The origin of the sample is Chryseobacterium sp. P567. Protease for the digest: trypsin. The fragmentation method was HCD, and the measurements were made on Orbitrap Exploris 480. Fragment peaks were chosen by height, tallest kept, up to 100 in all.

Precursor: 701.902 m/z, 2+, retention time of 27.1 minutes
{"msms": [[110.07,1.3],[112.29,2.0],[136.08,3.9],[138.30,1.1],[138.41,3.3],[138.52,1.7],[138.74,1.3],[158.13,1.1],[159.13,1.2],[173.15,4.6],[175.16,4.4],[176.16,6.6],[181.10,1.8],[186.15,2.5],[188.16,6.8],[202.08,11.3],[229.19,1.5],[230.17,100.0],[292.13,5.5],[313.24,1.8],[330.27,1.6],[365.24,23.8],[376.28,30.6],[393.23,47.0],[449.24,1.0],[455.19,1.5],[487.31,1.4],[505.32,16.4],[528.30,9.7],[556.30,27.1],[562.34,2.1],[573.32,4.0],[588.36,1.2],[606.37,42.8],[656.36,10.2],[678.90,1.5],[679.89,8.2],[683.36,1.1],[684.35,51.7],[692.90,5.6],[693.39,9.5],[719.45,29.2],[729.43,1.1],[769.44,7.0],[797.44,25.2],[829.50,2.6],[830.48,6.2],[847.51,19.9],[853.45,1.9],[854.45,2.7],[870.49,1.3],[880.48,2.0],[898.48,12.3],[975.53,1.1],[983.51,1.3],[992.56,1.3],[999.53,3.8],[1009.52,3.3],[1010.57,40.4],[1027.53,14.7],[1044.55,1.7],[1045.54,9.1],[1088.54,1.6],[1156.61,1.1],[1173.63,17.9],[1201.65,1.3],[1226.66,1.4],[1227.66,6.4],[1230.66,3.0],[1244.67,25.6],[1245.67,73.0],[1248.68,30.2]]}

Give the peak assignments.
[(376.28, "y1 +K(+229.16)"), (505.32, "y2 +E"), (606.37, "y3 +T"), (719.45, "y4 +I"), (847.51, "y5 +Q"), (1010.57, "y6 +Y"), (393.23, "b1 +(+229.16)-Y"), (556.30, "b2 +Y"), (684.35, "b3 +Q"), (797.44, "b4 +I"), (898.48, "b5 +T"), (1027.53, "b6 +E"), (487.31, "y2-18"), (588.36, "y3-18"), (829.50, "y5-18"), (830.48, "y5-17"), (992.56, "y6-18"), (880.48, "b5-18"), (1009.52, "b6-18"), (365.24, "a1"), (528.30, "a2"), (656.36, "a3"), (769.44, "a4"), (870.49, "a5"), (999.53, "a6"), (692.90, "precursor-18(2+)"), (693.39, "precursor-17(2+)"), (292.13, "int(YQ)"), (136.08, "imm Y"), (230.17, "tag ion")]

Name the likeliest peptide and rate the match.
(+229.16)-YYQITEK(+229.16)
Estimated confidence: high, 99%

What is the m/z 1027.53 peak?
m/z 1027.53 represents b6, namely the first 6 residues (YYQITE), charge 1+.

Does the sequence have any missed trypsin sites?
Missed sites: 0.

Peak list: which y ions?
y1, y2, y3, y4, y5 and y6.

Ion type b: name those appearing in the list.
b1, b2, b3, b4, b5 and b6.